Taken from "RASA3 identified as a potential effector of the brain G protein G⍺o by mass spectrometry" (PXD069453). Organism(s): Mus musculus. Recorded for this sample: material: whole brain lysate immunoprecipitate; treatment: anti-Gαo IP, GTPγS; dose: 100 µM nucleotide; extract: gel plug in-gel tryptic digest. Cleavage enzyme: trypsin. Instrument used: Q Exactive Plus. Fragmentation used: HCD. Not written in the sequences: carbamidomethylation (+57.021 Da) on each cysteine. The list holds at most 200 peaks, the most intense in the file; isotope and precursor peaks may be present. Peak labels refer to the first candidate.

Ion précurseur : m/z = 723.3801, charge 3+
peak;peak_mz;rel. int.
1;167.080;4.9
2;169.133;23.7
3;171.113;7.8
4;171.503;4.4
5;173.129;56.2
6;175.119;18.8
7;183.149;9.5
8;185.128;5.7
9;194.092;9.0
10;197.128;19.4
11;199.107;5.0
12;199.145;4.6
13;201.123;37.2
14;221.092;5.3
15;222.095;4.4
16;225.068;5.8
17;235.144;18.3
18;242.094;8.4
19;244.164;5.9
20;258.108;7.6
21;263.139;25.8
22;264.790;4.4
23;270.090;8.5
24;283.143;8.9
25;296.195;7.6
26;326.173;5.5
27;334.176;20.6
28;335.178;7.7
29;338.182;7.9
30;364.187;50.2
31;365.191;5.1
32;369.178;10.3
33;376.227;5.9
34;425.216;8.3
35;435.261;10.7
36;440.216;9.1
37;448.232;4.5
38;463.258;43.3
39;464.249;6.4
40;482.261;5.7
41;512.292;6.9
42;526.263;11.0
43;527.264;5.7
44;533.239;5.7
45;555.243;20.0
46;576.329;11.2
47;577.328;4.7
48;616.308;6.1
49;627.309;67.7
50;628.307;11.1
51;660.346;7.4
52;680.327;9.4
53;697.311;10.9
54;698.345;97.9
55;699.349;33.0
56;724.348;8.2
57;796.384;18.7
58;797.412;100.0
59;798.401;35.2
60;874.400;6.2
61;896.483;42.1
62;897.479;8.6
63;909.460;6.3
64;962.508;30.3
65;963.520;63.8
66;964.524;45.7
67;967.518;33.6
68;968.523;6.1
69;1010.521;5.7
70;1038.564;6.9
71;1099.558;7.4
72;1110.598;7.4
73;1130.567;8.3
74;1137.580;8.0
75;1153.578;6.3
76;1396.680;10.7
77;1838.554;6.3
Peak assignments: y1 +R 175.12; y2 +Y 338.18; y3 +S 425.22; y4 +T 526.26; y5 +T 627.31; y6 +A 698.35; y7 +V 797.41; y8 +V 896.48; y9 +A 967.52; y10 +A 1038.56; y11 +D 1153.58; y14 +GDA 1396.68; b2 +TV 201.12; b3 +Y 364.19; b4 +V 463.26; b5 +L 576.33; b11 1130.57; y6-H2O 680.33; a2 173.13; a4 435.26; internal PV-CO 169.13; internal AV 171.11; internal PV 197.13; internal VV 199.15; internal VY-CO 235.14; internal ADA 258.11; internal VY 263.14; internal PVGD 369.18; internal PVGDA 440.22; internal PVGDAD 555.24; b3 13C 365.19; y4 13C 527.26; b5 13C 577.33; y5 13C 628.31; y6 13C 699.35; y8 13C 897.48; y9 13C 968.52
Plausible peptides:
1. TVYVLPVGDADAAVVATTSYR - 99%
PTMs: none; Elemental formula: C97H154N24O32; Monoisotopic mass: 2167.1161 Da; Bonds covered: 16 of 20; Observed mass: 2167.118 Da